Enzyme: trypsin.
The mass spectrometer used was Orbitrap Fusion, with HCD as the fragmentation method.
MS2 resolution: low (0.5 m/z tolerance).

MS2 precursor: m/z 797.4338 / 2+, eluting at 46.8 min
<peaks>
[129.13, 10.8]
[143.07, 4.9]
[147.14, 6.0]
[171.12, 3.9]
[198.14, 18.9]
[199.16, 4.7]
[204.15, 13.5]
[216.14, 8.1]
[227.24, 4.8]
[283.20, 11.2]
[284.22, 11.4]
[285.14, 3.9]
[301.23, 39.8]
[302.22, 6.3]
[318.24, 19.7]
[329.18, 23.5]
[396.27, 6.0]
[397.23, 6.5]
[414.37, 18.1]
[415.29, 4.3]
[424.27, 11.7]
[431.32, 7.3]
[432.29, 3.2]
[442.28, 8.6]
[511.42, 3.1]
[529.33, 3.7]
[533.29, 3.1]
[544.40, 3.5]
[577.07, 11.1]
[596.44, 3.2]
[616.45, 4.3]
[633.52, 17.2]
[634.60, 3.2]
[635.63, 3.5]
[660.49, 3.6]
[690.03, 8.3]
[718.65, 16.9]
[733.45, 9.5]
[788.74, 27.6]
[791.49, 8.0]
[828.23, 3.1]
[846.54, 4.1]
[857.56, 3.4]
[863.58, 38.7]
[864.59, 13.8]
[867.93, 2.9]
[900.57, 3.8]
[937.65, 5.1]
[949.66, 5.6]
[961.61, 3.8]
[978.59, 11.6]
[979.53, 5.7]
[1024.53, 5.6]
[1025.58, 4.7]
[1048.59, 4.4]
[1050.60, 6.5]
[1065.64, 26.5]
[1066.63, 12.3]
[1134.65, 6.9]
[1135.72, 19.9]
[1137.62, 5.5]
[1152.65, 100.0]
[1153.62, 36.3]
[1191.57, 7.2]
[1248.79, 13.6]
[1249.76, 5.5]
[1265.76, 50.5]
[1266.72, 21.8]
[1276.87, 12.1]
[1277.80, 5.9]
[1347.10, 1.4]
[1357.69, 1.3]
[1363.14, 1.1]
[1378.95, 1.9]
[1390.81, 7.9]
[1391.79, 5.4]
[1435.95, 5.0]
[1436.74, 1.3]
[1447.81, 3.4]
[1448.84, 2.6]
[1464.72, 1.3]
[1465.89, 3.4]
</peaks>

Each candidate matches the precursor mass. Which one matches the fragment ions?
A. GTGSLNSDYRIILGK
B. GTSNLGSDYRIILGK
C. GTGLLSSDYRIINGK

Answer C: GTGLLSSDYRIINGK. Matching the b and y ions to the spectrum gives 12 for A, 9 for B and 27 for C.

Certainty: 99%
Peak labels: 147.14 (y1), 204.15 (y2), 318.24 (y3), 431.32 (y4), 544.40 (y5), 863.58 (y7), 978.59 (y8), 1065.64 (y9), 533.29 (y9^2+), 1152.65 (y10), 577.07 (y10^2+), 1265.76 (y11), 633.52 (y11^2+), 690.03 (y12^2+), 1435.95 (y13), 718.65 (y13^2+), 216.14 (b3), 329.18 (b4), 442.28 (b5), 529.33 (b6), 616.45 (b7), 1050.60 (b10), 1276.87 (b12), 1390.81 (b13), 1447.81 (b14), 129.13 (y1-H2O), 846.54 (y7-NH3), 961.61 (y8-NH3), 1048.59 (y9-NH3), 1134.65 (y10-H2O), 198.14 (b3-H2O), 424.27 (b5-H2O), 511.42 (b6-H2O), 414.37 (a5), 301.23 (a4 or y3-NH3), 1135.72 (y10-NH3 or a11), 1248.79 (a12 or y11-NH3), 788.74 (prec-H2O^2+), 864.59 (y7 iso1), 979.53 (y8 iso1), 1066.63 (y9 iso1), 1153.62 (y10 iso1), 1266.72 (y11 iso1), 1277.80 (b12 iso1), 1391.79 (b13 iso1), 1448.84 (b14 iso1)